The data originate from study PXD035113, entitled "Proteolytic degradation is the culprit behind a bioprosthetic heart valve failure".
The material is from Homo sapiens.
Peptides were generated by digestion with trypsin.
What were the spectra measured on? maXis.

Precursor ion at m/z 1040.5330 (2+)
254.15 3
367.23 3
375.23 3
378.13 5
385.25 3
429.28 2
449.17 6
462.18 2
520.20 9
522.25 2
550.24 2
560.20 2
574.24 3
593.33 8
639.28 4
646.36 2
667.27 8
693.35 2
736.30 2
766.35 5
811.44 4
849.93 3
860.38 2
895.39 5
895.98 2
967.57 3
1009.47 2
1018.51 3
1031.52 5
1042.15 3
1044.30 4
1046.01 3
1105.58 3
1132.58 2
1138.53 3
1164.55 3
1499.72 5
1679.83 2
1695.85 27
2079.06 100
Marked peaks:
m/z 254.15: b2-18
m/z 367.23: b3-18
m/z 1031.52: p-18^2+
m/z 1138.53: y10
m/z 1499.72: y13
m/z 1695.85: y15
Putative peptide: (cam)-ITLPVDFVTADKFDENAK
Estimated confidence: 35%